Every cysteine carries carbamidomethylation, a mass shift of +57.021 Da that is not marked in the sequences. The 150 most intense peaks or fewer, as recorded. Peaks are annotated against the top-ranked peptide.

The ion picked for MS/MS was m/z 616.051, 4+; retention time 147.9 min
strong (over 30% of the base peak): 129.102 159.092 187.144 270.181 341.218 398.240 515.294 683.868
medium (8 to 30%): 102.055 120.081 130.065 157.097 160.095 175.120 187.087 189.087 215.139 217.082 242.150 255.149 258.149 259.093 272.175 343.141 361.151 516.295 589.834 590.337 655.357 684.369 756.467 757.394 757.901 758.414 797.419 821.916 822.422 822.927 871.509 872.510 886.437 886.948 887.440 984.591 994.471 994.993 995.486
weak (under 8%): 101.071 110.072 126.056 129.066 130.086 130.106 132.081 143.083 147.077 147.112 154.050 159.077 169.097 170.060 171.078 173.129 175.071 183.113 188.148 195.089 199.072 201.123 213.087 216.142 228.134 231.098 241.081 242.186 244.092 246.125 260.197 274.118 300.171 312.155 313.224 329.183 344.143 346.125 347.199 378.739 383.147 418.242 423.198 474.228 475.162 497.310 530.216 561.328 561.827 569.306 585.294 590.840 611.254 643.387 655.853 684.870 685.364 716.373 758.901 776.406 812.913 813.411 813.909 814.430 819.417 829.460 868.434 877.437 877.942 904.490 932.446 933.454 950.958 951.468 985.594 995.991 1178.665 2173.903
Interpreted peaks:
| m/z | ion |
|---|---|
| 175.120 | y1 |
| 347.199 | y3 |
| 418.242 | y4 |
| 515.294 | y5 |
| 258.149 | y5^2+ |
| 643.387 | y6 |
| 756.467 | y7 |
| 378.739 | y7^2+ |
| 871.509 | y8 |
| 984.591 | y9 |
| 561.328 | y10^2+ |
| 1178.665 | y11 |
| 589.834 | y11^2+ |
| 655.357 | y12^2+ |
| 683.868 | y13^2+ |
| 757.394 | y14^2+ |
| 821.916 | y15^2+ |
| 886.437 | y16^2+ |
| 950.958 | y17^2+ |
| 994.471 | y18^2+ |
| 175.071 | b2 |
| 361.151 | b3 |
| 474.228 | b4 |
| 812.913 | y15-18^2+ |
| 877.437 | y16-18^2+ |
| 343.141 | b3-18 |
| 147.077 | a2 |
| 169.097 | int. PA |
| 173.129 | int. LS-28 |
| 183.113 | int. LS-18 |
| 189.087 | int. SE-28 |
| 195.089 | int. GH |
| 199.072 | int. SE-18 |
| 201.123 | int. LS |
| 217.082 | int. SE |
| 231.098 | int. EE-28 |
| 241.081 | int. EE-18 |
| 242.186 | int. LK |
| 246.125 | int. SW-28 |
| 259.093 | int. EE |
| 272.175 | int. WL-28 |
| 274.118 | int. SW |
| 300.171 | int. WL |
| 346.125 | int. SEE |
| 383.147 | int. GMGH |
| 398.240 | int. KPAT |
| 423.198 | int. GHID |
| 475.162 | int. SEEE |
| 102.055 | immonium E |
| 110.072 | immonium H |
| 120.081 | immonium F |
| 159.092 | immonium W |
| 160.095 | immonium W isotope |
| 344.143 | b3-18 isotope |
| 516.295 | y5 isotope |
| 561.827 | y10^2+ isotope |
| 590.337 | y11^2+ isotope |
| 590.840 | y11^2+ 2nd isotope |
| 655.853 | y12^2+ isotope |
| 684.369 | y13^2+ isotope |
| 684.870 | y13^2+ 2nd isotope |
| 757.901 | y14^2+ isotope |
| 813.411 | y15-18^2+ isotope |
| 813.909 | y15-18^2+ 2nd isotope |
| 822.422 | y15^2+ isotope |
| 822.927 | y15^2+ 2nd isotope |
| 872.510 | y8 isotope |
| 877.942 | y16-18^2+ isotope |
| 985.594 | y9 isotope |
Peptide: SSWLSEEEFGMGHIDLKPATAR - 0.99
Mods: none
Formula: C108H165N29O35S
Theoretical neutral mass: 2460.1744 Da
Backbone bonds with an ion: 19 of 21
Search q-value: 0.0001
Protein match: THO complex subunit 2 (SHCRBa_103_C06_R_220, A0A059Q143)
Protein positions: 1193-1214
Observed mass: 2460.175 Da
Residues the ladder does not order: T20-A21

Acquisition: Proteins were cut into peptides with trypsin. The data come from Q Exactive.